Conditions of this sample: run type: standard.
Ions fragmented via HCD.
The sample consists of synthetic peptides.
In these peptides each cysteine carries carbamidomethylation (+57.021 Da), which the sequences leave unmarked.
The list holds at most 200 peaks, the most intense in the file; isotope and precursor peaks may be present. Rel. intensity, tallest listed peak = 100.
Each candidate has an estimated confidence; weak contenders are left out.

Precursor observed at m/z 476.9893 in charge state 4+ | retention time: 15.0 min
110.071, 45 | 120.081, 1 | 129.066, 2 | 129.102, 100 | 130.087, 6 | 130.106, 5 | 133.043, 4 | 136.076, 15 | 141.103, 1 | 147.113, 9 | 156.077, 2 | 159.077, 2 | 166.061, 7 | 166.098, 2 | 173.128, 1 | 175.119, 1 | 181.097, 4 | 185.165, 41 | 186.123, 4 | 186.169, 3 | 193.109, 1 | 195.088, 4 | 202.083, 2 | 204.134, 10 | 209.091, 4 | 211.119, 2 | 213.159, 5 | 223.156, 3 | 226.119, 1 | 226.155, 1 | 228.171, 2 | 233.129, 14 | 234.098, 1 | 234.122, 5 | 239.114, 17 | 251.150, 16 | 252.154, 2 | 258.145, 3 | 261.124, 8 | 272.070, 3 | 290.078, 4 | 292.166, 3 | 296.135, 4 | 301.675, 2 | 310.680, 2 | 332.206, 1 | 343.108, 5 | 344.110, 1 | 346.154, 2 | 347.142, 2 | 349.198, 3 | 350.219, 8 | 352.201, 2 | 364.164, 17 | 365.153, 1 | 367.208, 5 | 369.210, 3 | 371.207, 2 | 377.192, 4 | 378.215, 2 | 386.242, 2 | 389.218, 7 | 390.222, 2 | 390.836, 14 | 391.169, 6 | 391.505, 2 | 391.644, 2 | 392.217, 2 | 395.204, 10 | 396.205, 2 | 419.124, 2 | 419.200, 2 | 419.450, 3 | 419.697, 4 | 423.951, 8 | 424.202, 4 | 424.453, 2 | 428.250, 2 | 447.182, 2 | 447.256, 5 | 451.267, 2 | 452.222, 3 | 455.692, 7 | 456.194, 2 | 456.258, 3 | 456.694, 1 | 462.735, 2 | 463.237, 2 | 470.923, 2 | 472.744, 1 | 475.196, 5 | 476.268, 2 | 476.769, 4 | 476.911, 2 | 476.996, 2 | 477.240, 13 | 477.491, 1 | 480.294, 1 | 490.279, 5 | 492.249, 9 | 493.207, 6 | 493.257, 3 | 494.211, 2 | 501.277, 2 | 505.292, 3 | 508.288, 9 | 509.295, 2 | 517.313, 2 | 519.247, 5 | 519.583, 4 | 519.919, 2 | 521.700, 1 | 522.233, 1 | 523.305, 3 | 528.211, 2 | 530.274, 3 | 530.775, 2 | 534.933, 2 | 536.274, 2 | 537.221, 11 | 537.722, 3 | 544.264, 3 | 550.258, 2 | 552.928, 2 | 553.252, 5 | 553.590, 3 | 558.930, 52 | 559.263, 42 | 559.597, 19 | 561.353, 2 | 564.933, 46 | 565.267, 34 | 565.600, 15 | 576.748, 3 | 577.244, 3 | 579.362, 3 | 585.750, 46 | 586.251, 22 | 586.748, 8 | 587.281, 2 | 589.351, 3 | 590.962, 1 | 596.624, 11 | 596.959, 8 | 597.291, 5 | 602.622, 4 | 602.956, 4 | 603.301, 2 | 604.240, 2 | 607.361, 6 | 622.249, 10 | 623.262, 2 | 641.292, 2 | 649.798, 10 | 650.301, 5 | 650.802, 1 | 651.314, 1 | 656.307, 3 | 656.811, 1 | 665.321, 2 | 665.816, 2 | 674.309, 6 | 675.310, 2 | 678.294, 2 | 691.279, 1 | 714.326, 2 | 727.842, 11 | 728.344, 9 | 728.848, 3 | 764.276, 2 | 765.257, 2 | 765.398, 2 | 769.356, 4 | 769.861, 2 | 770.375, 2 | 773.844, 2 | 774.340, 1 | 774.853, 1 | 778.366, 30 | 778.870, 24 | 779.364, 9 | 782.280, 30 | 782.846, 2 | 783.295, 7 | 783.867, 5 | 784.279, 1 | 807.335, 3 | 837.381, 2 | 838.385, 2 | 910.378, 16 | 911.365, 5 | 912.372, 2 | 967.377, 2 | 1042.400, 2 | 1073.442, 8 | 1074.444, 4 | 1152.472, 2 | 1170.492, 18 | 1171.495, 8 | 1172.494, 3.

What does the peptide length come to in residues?
It has 16 residues.

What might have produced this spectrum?
VIHTGVKPYKCEECGK
Assignment confidence: confident, 99%

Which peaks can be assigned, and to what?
{"110.071": "imm(H)", "129.102": "y1-H2O", "130.087": "y1-NH3", "130.106": "y1-H2O M+1", "133.043": "imm(C(cam))", "136.076": "imm(Y)", "147.113": "y1", "159.077": "int(TG)", "185.165": "a2", "186.123": "y2-H2O", "186.169": "a2 M+1", "204.134": "y2", "211.119": "int(HT-CO)", "213.159": "b2", "223.156": "int(IH-CO)", "226.155": "int(KP)", "228.171": "int(VK)", "233.129": "int(PY-CO)", "239.114": "int(HT)", "251.150": "int(IH)", "252.154": "int(IH) M+1", "258.145": "int(TGV)", "261.124": "int(PY)", "272.070": "int(CE-H2O)", "290.078": "int(CE)", "292.166": "int(YK)", "296.135": "int(HTG)", "332.206": "b3-H2O", "346.154": "y3-H2O", "347.142": "y3-NH3", "350.219": "b3", "352.201": "int(IHT)", "364.164": "y3", "386.242": "int(TGVK)", "389.218": "int(KPY)", "390.222": "int(KPY) M+1", "390.836": "y9+++", "391.169": "y9+++ M+1", "391.505": "y9+++ M+2", "391.644": "y6++", "395.204": "int(HTGV)", "396.205": "int(HTGV) M+1", "419.124": "int(CEE)", "423.951": "y14++++", "424.202": "y14++++ M+1", "424.453": "y14++++ M+2", "447.182": "y7-NH3++", "451.267": "b4", "452.222": "y15++++", "455.692": "y7++", "456.194": "y7++ M+1", "456.694": "y7++ M+2", "475.196": "y4-H2O", "480.294": "a5", "490.279": "b5-H2O", "493.207": "y4", "494.211": "y4 M+1", "508.288": "b5", "509.295": "b5 M+1", "517.313": "int(KPYK)", "519.247": "y13+++", "519.583": "y13+++ M+1", "519.919": "y13+++ M+2", "537.221": "y8++", "537.722": "y8++ M+1", "564.933": "y14+++", "565.267": "y14+++ M+1", "565.600": "y14+++ M+2", "576.748": "y9-H2O++", "577.244": "y9-H2O++ M+1", "579.362": "a6", "585.750": "y9++", "586.251": "y9++ M+1", "586.748": "y9++ M+2", "589.351": "b6-H2O", "602.622": "y15+++", "602.956": "y15+++ M+1", "604.240": "y5-H2O", "607.361": "b6", "622.249": "y5", "649.798": "y10++", "650.301": "y10++ M+1", "650.802": "y10++ M+2", "678.294": "int(PYKCE)", "727.842": "y12++", "728.344": "y12++ M+1", "728.848": "y12++ M+2", "764.276": "y6-H2O", "765.257": "y6-NH3", "769.356": "y13-H2O++", "769.861": "y13-H2O++ M+1", "778.366": "y13++", "778.870": "y13++ M+1", "782.280": "y6", "807.335": "int(PYKCEE)", "838.385": "y14-NH3++", "910.378": "y7", "1073.442": "y8", "1074.444": "y8 M+1", "1152.472": "y9-H2O", "1170.492": "y9", "1171.495": "y9 M+1", "1172.494": "y9 M+2"}